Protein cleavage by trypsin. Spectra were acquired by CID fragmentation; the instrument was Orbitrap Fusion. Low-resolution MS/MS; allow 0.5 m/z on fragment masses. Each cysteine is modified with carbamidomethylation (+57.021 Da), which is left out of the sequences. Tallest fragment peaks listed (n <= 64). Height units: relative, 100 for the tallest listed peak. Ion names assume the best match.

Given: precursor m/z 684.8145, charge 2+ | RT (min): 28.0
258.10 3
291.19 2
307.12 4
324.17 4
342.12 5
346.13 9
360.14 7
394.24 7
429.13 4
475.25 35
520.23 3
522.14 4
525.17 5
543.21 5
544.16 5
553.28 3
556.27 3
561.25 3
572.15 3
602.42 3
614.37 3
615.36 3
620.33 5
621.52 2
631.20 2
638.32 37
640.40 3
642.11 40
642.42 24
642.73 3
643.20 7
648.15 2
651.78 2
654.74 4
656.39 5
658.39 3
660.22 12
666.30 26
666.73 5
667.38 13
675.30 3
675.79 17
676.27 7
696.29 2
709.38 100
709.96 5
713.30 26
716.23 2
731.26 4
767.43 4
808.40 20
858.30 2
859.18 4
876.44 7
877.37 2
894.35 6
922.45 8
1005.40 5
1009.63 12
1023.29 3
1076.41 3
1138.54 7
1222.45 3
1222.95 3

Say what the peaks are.
| m/z | ion |
|---|---|
| 709.38 | y6 |
| 638.32 | y5 |
| 475.25 | y4 |
| 713.30 | b7-H2O |
| 642.42 | b6-H2O |
| 808.40 | y7 |
| 675.79 | p-H2O++ |
| 660.22 | b6 |
| 1009.63 | y9 |
| 346.13 | y3 |
| 922.45 | y8 |
| 360.14 | b3 |
| 1138.54 | y10 |
| 876.44 | b8-H2O |
| 894.35 | b8 |
| 342.12 | b3-H2O |
| 1005.40 | b9-H2O |
| 543.21 | b5-H2O |
| 429.13 | b4-H2O |
| 731.26 | b7 |
| 1222.45 | b11 |
| 258.10 | y2-NH3 |
| 1076.41 | b10-H2O |
| 561.25 | b5 |

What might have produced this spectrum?
ETESNVAYEAQK
P(correct): 99%

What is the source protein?
Inositol 1,4,5-trisphosphate receptor (AB1Y20_010572, A0AB34IS99), residues 227 to 238.

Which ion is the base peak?
m/z 709.38 is labelled y6, which refers to the last 6 residues (AYEAQK), charge 1+.

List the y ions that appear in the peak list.
y3, y4, y5, y6, y7, y8, y9 and y10.

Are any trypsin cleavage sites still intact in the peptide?
No site was missed.